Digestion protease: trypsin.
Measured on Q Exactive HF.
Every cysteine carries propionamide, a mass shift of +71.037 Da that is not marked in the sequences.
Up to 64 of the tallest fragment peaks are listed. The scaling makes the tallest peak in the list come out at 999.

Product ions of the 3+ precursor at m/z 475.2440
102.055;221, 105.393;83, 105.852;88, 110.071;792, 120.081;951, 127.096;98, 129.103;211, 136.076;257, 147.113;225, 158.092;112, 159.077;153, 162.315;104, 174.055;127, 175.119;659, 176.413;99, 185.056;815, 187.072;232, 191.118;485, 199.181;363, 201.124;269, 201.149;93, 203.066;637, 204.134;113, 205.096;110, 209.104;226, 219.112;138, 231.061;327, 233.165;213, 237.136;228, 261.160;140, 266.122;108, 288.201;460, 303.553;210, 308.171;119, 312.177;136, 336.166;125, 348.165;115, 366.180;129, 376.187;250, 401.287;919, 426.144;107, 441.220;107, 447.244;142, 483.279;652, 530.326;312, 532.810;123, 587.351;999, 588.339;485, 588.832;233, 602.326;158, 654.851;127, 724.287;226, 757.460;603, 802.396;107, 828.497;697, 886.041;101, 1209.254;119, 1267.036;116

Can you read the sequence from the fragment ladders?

Precursor: m/z 475.2440; charge: 3+; neutral mass: 1422.710 Da.

Starting from water plus a proton (19.018), the y series reads from the C-terminus:
y1 175.119: +156.101 = R
y2 288.201: +113.082 = L/I
y3 401.287: +113.086 = L/I
y4 530.326: +129.039 = E
y5 587.351: +57.025 = G
y7 757.460: +170.109 = tentatively A + V, or G + L/I, order unknown
y8 828.497: +71.037 = A
Last y ion to MH+: 595.22 = a gap of unknown composition

b ladder, starting at 1.007 for a proton, read from the N-terminus:
b2 231.061: +230.054 = a mass that would fit D + D
b ion 724.287: +493.226 = a gap of unknown composition

Joining the ladders at b 231.061 and y 828.497: 365.17 = a gap of unknown composition
Joining the ladders at b 724.287 and y 757.460: 57.02 = G
Joining the ladders at b 724.287 and y 587.351: 113.09 = L/I

What the steps support is [230.054][365.17]AGLGELLR; they leave the rest open. Each L may be isoleucine.

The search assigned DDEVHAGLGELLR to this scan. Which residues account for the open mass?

Gap 230.054 -> DD (230.054)
Gap 365.17 -> EVH (365.170)
Peptide mass: 1422.710 Da (calculated).

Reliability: confident
Fragment ions:
m/z 102.06: imm. E
m/z 110.07: imm. H
m/z 158.09: y1-NH3
m/z 159.08: GE-CO internal
m/z 175.12: y1
m/z 187.07: GE internal
m/z 201.15: y3^2+
m/z 203.07: a2
m/z 209.10: HA internal
m/z 231.06: b2
m/z 237.14: VH internal
m/z 266.12: HAG internal
m/z 288.20: y2
m/z 308.17: VHA internal
m/z 401.29: y3
m/z 483.28: y9^2+
m/z 530.33: y4
m/z 532.81: y10^2+
m/z 587.35: y5
m/z 588.34: y11-H2O^2+
m/z 588.83: y11-NH3^2+
m/z 654.85: y12^2+
m/z 724.29: b7
m/z 757.46: y7
m/z 828.50: y8